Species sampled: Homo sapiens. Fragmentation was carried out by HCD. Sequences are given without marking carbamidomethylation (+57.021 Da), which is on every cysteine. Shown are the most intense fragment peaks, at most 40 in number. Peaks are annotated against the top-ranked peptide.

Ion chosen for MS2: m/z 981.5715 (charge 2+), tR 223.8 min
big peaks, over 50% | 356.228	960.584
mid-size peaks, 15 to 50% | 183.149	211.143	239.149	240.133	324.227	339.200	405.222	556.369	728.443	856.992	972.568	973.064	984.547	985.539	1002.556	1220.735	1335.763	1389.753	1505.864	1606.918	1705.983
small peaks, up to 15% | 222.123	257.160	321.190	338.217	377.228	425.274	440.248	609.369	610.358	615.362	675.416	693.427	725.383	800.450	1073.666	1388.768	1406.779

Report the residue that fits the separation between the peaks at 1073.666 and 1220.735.
The peaks are 147.069 apart, matching phenylalanine (F) with residue mass 147.068.

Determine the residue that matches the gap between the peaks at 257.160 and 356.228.
Subtraction gives 99.068, which matches the residue mass of valine (V) (99.068).

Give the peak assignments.
| m/z | ion |
|---|---|
| 556.369 | y5 |
| 693.427 | y6 +H |
| 960.584 | y9 +PGL |
| 1073.666 | y10 +I |
| 1220.735 | y11 +F |
| 1335.763 | y12 +D |
| 1505.864 | y14 +GL |
| 1606.918 | y15 +T |
| 1705.983 | y16 +V |
| 257.160 | b2 +QK |
| 356.228 | b3 +V |
| 1002.556 | b9 |
| 1406.779 | b13 |
| 675.416 | y6-H2O |
| 239.149 | b2-H2O |
| 240.133 | b2-NH3 |
| 338.217 | b3-H2O |
| 339.200 | b3-NH3 |
| 440.248 | b4-NH3 |
| 609.369 | b6-H2O |
| 610.358 | b6-NH3 |
| 725.383 | b7-NH3 |
| 984.547 | b9-H2O |
| 985.539 | b9-NH3 |
| 1388.768 | b13-H2O |
| 1389.753 | b13-NH3 |
| 800.450 | b15-NH3^2+ |
| 856.992 | b16-NH3^2+ |
| 972.568 | parent-H2O^2+ |
| 973.064 | parent-NH3^2+ |
| 183.149 | int(IP-CO) |
| 211.143 | int(IP) |
| 324.227 | int(PIL) |
| 405.222 | int(PGLH) |
| 425.274 | int(PILT) |
| 615.362 | int(PGLHPI) |

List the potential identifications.
QKVTGLDFIPGLHPILTL [99%]

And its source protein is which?
Leptin (LEP, P41159), residues 55 to 72.

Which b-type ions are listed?
b2, b3, b9 and b13.

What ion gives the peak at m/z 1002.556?
m/z 1002.556 corresponds to b9, i.e. the first 9 residues (QKVTGLDFI), charge 1+.